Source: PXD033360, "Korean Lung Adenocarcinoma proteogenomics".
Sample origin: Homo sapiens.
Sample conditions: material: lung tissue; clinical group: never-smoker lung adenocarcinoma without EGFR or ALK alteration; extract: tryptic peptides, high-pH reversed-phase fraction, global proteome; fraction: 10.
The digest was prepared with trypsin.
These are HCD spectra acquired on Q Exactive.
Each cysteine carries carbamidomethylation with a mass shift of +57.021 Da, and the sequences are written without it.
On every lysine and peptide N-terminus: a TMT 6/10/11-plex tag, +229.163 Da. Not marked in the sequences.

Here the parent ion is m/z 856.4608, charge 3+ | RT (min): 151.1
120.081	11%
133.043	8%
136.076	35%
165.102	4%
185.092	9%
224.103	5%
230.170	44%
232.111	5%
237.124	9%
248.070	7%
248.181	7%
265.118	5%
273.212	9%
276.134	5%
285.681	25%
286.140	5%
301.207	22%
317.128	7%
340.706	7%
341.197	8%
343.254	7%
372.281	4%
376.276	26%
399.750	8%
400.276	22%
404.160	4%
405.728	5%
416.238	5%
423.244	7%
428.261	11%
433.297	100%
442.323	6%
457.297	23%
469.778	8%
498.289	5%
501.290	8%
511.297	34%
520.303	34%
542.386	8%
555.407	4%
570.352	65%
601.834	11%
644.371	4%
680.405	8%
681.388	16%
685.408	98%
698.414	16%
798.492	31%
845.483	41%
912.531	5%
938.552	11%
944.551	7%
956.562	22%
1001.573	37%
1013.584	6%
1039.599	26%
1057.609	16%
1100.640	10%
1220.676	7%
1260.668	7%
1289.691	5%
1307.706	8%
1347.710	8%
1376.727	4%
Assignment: AVGIDLGTTYSCVGVFQHGK [99%]
Chemical formula: C109[13C]8H185N27[15N]2O33S; Matched intensity: 80%; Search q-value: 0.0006; Source protein: Heat shock cognate 71 kDa protein (HSPA8, P11142); Residues: 6-25; Peptide ends: one end was not made by the enzyme
Peak assignments:
y1 376.276
y2 433.297
y3 570.352
y3(2+) 285.681
y4 698.414
y5 845.483
y5(2+) 423.244
y6 944.551
y7 1001.573
y7(2+) 501.290
y8 1100.640
y9 1260.668
y10 1347.710
b1 301.207
b2 400.276
b3 457.297
b5 685.408
b6 798.492
b8 956.562
b9 1057.609
b10 1220.676
b11 1307.706
y4-18 680.405
y4-17 681.388
y4-17(2+) 341.197
b8-18 938.552
b9-18 1039.599
b11-18 1289.691
a1 273.212
a2 372.281
internal TY-28 237.124
internal SC 248.070
internal TY 265.118
internal FQ 276.134
internal GID 286.140
internal CVG 317.128
internal SCVG 404.160
immonium F 120.081
immonium C(cam) 133.043
immonium Y 136.076
cleaved tag 230.170